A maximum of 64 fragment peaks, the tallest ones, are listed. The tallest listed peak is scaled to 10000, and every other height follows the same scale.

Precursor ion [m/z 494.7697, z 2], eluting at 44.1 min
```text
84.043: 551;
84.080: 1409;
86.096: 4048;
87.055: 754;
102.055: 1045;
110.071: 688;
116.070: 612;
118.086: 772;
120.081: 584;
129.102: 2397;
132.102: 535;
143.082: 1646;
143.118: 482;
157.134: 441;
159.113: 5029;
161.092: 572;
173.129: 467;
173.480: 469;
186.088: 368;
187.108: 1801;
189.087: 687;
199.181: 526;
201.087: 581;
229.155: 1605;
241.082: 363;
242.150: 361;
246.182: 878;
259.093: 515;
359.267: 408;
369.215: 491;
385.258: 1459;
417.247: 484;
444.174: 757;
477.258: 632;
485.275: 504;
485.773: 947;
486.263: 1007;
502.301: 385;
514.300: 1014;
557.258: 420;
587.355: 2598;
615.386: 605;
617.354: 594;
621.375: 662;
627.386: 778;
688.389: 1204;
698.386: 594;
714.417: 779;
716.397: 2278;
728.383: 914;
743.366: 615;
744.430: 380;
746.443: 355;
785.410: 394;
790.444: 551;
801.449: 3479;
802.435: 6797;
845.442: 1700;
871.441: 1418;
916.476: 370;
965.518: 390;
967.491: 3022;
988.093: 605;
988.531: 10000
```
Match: SVNAEEIKV
Estimated confidence: 99%
Chemical formula: C42H73N11O16 | Precursor mass error: +1.2 ppm | Share of listed intensity explained: 52% | Bond coverage: 6 of 8 | Taxon: Homo sapiens | Residues whose order the peaks leave open: S1-V2
Annotation:
```text
84.043: 551 = none;
84.080: 1409 = K-NH3 immonium;
86.096: 4048 = L/I immonium;
87.055: 754 = N immonium;
102.055: 1045 = E immonium;
110.071: 688 = none;
116.070: 612 = none;
118.086: 772 = y1;
120.081: 584 = none;
129.102: 2397 = none;
132.102: 535 = none;
143.082: 1646 = none;
143.118: 482 = none;
157.134: 441 = none;
159.113: 5029 = a2;
161.092: 572 = none;
173.129: 467 = none;
173.480: 469 = none;
186.088: 368 = none;
187.108: 1801 = b2;
189.087: 687 = none;
199.181: 526 = none;
201.087: 581 = none;
229.155: 1605 = y2-NH3;
241.082: 363 = none;
242.150: 361 = none;
246.182: 878 = y2;
259.093: 515 = none;
359.267: 408 = y3;
369.215: 491 = none;
385.258: 1459 = none;
417.247: 484 = none;
444.174: 757 = int NAEE;
477.258: 632 = none;
485.275: 504 = none;
485.773: 947 = precursor-H2O 2+;
486.263: 1007 = precursor-NH3 2+;
502.301: 385 = none;
514.300: 1014 = none;
557.258: 420 = none;
587.355: 2598 = none;
615.386: 605 = none;
617.354: 594 = y5;
621.375: 662 = none;
627.386: 778 = none;
688.389: 1204 = y6;
698.386: 594 = none;
714.417: 779 = none;
716.397: 2278 = none;
728.383: 914 = none;
743.366: 615 = b7;
744.430: 380 = none;
746.443: 355 = none;
785.410: 394 = y7-NH3;
790.444: 551 = none;
801.449: 3479 = none;
802.435: 6797 = y7;
845.442: 1700 = none;
871.441: 1418 = b8;
916.476: 370 = none;
965.518: 390 = none;
967.491: 3022 = none;
988.093: 605 = none;
988.531: 10000 = precursor
```

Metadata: The sample originates from Homo sapiens. The sample: run type: fraction series; strain: SK-N-MC expressing HLA-A*02:01; material: cells; health: Ewing sarcoma; treatment: untreated; extract: HLA class I peptides (bb7.2 immunoprecipitation); fraction: 6. The peptides went into the measurement without being digested by a protease. Spectrometer: Orbitrap Fusion.